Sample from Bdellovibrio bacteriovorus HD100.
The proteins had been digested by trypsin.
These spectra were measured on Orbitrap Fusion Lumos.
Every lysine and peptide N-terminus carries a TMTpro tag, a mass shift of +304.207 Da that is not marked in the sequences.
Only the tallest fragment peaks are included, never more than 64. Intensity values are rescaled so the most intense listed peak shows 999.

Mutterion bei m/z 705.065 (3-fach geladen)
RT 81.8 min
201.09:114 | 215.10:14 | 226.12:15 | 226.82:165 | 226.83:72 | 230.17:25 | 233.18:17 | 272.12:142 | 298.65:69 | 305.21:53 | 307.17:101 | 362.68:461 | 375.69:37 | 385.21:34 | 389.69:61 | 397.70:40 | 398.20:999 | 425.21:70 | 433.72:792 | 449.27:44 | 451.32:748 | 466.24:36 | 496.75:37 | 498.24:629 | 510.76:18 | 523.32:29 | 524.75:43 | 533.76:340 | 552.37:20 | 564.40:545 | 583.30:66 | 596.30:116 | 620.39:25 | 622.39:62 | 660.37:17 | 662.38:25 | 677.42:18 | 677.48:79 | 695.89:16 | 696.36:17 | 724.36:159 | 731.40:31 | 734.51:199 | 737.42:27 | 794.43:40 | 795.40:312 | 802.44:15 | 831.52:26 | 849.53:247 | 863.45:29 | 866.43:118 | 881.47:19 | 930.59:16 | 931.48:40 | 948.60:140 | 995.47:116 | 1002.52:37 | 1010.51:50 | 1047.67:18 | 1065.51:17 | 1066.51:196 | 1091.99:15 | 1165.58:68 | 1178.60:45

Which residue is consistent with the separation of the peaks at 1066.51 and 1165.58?
Gap of 99.07 observed, consistent with residue mass 99.07 for valine (V).

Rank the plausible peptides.
SGM[Oxidation]QAAEAVVDGLIK
Match probability: 99%
Other candidates: none close

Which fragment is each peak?
- 451.32: y1
- 564.40: y2
- 677.48: y3
- 734.51: y4
- 849.53: y5
- 948.60: y6
- 1047.67: y7
- 449.27: b2
- 596.30: b3
- 724.36: b4
- 795.40: b5
- 866.43: b6
- 995.47: b7
- 1066.51: b8
- 1165.58: b9
- 831.52: y5-H2O
- 930.59: y6-H2O
- 660.37: b4-CH4SO
- 731.40: b5-CH4SO
- 802.44: b6-CH4SO
- 931.48: b7-CH4SO
- 1002.52: b8-CH4SO
- 696.36: a4
- 272.12: int. AAE
- 385.21: int. AVVD
- 305.21: cleaved tag

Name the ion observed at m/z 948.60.
Identity of m/z 948.60: y6 - the last 6 residues (VDGLIK), charge 1+.